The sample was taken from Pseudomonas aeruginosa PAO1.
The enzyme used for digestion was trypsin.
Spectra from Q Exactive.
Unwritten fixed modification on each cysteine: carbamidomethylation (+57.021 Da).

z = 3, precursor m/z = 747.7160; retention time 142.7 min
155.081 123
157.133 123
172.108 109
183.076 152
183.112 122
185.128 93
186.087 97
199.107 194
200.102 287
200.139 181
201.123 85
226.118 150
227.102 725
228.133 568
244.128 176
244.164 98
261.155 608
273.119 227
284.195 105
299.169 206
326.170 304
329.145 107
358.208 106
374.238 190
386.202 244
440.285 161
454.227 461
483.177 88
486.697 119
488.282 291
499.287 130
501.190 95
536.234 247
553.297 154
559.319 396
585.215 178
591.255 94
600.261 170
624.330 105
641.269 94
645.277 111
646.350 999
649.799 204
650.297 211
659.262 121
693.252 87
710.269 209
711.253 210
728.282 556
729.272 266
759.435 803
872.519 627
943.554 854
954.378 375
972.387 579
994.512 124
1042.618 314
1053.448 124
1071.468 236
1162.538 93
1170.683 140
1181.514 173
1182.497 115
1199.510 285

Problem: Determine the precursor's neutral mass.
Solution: The neutral mass is 2240.126 Da, from (m/z − 1.00728) × 3.

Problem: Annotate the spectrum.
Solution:
* 157.133 = int. AL-CO
* 172.108 = a2
* 183.076 = b2-NH3
* 183.112 = int. LS-H2O
* 185.128 = int. AL
* 186.087 = int. AN
* 199.107 = int. PE-CO
* 200.102 = b2
* 200.139 = int. VQ-CO
* 201.123 = int. LS
* 227.102 = int. PE
* 228.133 = int. VQ
* 244.128 = y2-NH3
* 261.155 = y2
* 273.119 = int. SAN
* 284.195 = int. VAL
* 299.169 = int. QVA
* 326.170 = int. PEV
* 329.145 = b3
* 374.238 = y3
* 386.202 = int. LSAN
* 454.227 = int. PEVQ
* 483.177 = b5-H2O
* 488.282 = y4
* 501.190 = b5
* 553.297 = int. PEVQV
* 559.319 = y5
* 585.215 = b6-NH3
* 624.330 = int. PEVQVA
* 646.350 = y6
* 659.262 = b7
* 728.282 = b8-H2O
* 729.272 = b8-NH3
* 759.435 = y7
* 872.519 = y8
* 943.554 = y9
* 954.378 = b10-H2O
* 972.387 = b10
* 1042.618 = y10
* 1053.448 = b11-H2O
* 1170.683 = y11
* 1181.514 = b12-H2O
* 1182.497 = b12-NH3
* 1199.510 = b12

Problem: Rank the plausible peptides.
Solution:
1) QAEGDTGSPEVQVALLSANINK (99%)

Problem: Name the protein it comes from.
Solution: Small ribosomal subunit protein uS15 (rpsO, Q9HV58), residues 17 to 38.

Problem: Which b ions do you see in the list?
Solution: b2, b3, b5, b7, b10 and b12.

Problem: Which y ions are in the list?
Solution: y2, y3, y4, y5, y6, y7, y8, y9, y10 and y11.

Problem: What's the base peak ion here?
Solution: What appears at m/z 646.350 is y6, namely the last 6 residues (SANINK), charge 1+.